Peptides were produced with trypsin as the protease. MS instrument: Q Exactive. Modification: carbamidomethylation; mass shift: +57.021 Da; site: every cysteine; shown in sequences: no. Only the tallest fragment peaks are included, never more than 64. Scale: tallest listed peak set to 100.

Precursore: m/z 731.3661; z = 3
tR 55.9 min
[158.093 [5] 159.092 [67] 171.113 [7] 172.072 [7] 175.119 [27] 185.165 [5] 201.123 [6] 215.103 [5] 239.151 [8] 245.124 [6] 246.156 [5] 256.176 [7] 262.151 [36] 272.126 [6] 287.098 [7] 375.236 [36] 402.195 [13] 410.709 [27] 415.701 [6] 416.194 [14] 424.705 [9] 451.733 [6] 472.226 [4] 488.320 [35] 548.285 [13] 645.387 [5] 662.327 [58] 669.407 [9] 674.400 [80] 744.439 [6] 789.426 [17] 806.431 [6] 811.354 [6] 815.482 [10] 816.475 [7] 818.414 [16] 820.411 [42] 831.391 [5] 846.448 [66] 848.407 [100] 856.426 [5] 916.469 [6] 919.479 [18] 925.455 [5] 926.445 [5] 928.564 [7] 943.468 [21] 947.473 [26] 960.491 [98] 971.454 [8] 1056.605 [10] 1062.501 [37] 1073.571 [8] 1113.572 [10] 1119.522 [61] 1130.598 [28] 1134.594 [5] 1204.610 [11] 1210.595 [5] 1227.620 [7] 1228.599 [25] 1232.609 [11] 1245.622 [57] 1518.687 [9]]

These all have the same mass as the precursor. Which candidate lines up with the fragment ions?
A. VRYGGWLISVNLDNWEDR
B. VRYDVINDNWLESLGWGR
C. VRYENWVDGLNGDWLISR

The peptide is VRYENWVDGLNGDWLISR (C).

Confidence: near certain
Fragment matches: 158.093 (y1-NH3); 159.092 (Imm-W); 171.113 (int GL); 172.072 (int NG); 175.119 (y1); 201.123 (int IS); 215.103 (int VD); 239.151 (b2-NH3); 245.124 (y2-NH3); 256.176 (b2); 262.151 (y2); 272.126 (int VDG); 287.098 (int NGD); 375.236 (y3); 415.701 (b6-H2O²⁺); 416.194 (b6-NH3²⁺); 424.705 (b6²⁺); 488.320 (y4); 548.285 (b4); 662.327 (b5); 674.400 (y5); 789.426 (y6); 820.411 (a6); 846.448 (y7); 848.407 (b6); 919.479 (a7); 943.468 (y8-NH3); 947.473 (b7); 960.491 (y8); 1062.501 (b8); 1073.571 (y9); 1113.572 (y10-NH3); 1119.522 (b9); 1130.598 (y10); 1204.610 (a10); 1227.620 (y11-H2O); 1228.599 (y11-NH3); 1232.609 (b10); 1245.622 (y11); 1518.687 (b13)